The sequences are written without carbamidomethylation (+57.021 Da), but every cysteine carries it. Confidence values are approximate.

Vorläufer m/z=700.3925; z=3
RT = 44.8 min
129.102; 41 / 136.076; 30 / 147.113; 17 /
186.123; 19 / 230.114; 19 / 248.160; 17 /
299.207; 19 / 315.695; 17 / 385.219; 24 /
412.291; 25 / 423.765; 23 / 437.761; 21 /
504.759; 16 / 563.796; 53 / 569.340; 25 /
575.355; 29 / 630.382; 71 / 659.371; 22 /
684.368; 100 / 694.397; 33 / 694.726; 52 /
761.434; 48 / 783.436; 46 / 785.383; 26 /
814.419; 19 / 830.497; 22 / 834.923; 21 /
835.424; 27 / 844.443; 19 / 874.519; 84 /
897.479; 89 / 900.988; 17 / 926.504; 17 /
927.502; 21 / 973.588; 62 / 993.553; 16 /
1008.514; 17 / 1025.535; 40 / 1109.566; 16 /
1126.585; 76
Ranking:
1. LGKLYWLVTQNVDALHTK | 99%
Mods: none
Theoretical neutral mass: 2098.1575 Da
Precursor error: -0.9 ppm
Explained intensity: 74%
Bonds covered: 15 of 17
Neutral mass: 2098.156 Da
Assigned peaks:
147.113  y1 +K
248.160  y2 +T
385.219  y3 +H
569.340  y5 +AL
684.368  y6 +D
783.436  y7 +V
897.479  y8 +N
1025.535  y9 +Q
1126.585  y10 +T
563.796  y10^2+
844.443  y14^2+
900.988  y15^2+ +L
993.553  y17^2+ +GK
299.207  b3 +LGK
412.291  b4 +L
575.355  b5 +Y
761.434  b6 +W
874.519  b7 +L
437.761  b7^2+
973.588  b8 +V
926.504  b16^2+
129.102  y1-H2O
1008.514  y9-NH3
504.759  y9-NH3^2+
1109.566  y10-NH3
186.123  int(GK)
230.114  int(TQ)
136.076  imm(Y)

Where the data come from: Tandem mass spectra were obtained by HCD. Source: synthetic peptides.